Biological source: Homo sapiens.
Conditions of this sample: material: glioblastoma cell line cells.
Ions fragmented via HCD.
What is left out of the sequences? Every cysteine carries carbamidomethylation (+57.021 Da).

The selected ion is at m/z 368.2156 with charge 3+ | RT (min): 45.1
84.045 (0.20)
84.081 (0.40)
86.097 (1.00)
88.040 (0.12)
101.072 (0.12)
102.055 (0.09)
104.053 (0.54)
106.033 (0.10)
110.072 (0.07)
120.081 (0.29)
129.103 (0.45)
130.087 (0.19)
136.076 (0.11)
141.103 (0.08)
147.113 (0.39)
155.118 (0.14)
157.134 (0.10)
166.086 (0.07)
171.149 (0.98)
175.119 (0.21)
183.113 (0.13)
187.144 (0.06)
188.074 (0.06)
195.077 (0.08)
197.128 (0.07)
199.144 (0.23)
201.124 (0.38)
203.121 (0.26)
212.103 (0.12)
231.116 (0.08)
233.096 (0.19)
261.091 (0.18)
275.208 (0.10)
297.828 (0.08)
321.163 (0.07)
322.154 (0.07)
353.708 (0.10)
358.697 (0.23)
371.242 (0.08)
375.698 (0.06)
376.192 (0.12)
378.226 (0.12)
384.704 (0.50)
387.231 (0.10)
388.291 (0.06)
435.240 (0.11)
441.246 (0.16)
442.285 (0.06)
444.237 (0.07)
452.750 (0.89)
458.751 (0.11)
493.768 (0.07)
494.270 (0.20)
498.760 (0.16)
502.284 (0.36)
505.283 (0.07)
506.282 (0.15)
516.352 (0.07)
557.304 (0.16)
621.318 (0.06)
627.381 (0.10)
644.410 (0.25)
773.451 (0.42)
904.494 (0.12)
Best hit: VVMEQQLKK [near certain]
Theoretical neutral mass: 1101.6216 Da
Precursor error: +3.0 ppm
Intensity explained: 63%
Backbone bonds with an ion: 8 of 8
Protein: Phosphatidylinositide phosphatase SAC2 (INPP5F, Q9Y2H2)
Residues: 475-483
Protein's organism: Homo sapiens
Order taken from the database: none
Fragment assignments:
86.097: Imm-L/I
171.149: a2
452.750: y7^2
104.053: Imm-M
129.103: y1-H2O
773.451: y6
84.081: Imm-K-NH3
147.113: y1
502.284: y8^2
203.121: int. VM-CO
644.410: y5
199.144: b2
84.045: Imm-E-H2O
130.087: y1-NH3
233.096: int. ME-CO
261.091: int. ME
904.494: y7
101.072: Imm-Q
378.226: y6-H2O^2
275.208: y2
387.231: y6^2
627.381: y5-NH3
102.055: Imm-E
231.116: int. VM
516.352: y4
493.768: y8-NH3^2
444.237: y7-NH3^2
388.291: y3